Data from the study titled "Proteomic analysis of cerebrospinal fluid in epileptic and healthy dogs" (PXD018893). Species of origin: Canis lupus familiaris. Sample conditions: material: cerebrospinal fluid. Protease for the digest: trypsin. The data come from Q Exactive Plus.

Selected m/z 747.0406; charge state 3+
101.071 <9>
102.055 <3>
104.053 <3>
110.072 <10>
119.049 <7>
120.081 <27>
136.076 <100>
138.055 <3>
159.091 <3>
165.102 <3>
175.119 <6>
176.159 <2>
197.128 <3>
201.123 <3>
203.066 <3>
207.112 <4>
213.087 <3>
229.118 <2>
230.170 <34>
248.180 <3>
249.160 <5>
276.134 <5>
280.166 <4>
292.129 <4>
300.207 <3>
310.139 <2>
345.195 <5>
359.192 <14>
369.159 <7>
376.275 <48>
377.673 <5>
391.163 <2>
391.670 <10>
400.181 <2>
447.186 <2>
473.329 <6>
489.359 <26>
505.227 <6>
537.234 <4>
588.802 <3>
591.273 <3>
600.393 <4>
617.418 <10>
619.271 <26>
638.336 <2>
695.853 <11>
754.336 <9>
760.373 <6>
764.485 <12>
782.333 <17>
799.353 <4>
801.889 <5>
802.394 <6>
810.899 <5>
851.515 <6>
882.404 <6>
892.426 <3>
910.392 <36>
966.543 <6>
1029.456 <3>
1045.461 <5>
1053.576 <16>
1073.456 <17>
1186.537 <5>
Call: [TMT6plex]-DC[Carbamidomethyl]NYQYISN[Deamidated]SFQIK[TMT6plex] - 0.99
Error: -1.5 ppm
Intensity explained: 72%
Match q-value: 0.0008
Residues the ladder does not order: none
Peak labels:
101.071: Q immonium
120.081: F immonium
136.076: Y immonium
201.123: internal IS
203.066: internal SN[Deamidated]
230.170: cleaved tag
276.134: internal FQ
292.129: internal YQ
345.195: b_1
376.275: y_1
489.359: y_2
505.227: b_2
591.273: a_3
600.393: y_3-NH3
617.418: y_3
619.271: b_3
754.336: a_4
764.485: y_4
782.333: b_4
851.515: y_5
910.392: b_5
966.543: y_6
1045.461: a_6
1053.576: y_7
1073.456: b_6
1186.537: b_7